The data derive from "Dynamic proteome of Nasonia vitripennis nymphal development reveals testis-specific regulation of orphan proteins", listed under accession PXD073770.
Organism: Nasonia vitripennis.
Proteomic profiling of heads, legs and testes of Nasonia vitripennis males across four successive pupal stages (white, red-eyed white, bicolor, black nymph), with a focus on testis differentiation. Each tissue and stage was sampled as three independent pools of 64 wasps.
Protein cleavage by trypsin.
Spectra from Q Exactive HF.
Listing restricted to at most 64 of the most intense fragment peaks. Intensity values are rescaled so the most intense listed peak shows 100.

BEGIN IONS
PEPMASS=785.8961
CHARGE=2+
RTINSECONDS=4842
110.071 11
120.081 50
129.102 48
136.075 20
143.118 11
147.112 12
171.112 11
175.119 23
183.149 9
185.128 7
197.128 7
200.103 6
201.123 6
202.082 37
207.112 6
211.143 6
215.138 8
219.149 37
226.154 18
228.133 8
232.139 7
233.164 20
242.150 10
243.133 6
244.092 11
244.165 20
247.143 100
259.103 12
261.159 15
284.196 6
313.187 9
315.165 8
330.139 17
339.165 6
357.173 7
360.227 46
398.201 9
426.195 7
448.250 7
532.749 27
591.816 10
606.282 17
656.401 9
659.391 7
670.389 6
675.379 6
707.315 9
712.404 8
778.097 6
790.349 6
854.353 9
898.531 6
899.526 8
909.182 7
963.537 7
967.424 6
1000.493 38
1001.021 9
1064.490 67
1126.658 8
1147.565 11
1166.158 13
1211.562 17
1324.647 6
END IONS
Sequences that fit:
* VFLFPLM[+15.9949]TEDQSK (99%)
Elemental formula: C72H111N15O22S
Theoretical neutral mass: 1569.7749 Da
Mass error: +1.8 ppm
Bonds covered: 6 of 12
Fragment assignments: b2 247.143 | y9 1064.490 | Imm-F 120.081 | y1-18 129.102 | b3 360.227 | y9-64 1000.493 | a2 219.149 | y9^2+ 532.749 | int FL-28 233.164 | y10 1211.562 | int FL 261.159 | y1 147.112 | int DQ 244.092 | y10-64 1147.565 | int PL-28 183.149 | y7 854.353 | y6 707.315 | y11 1324.647 | int PL 211.143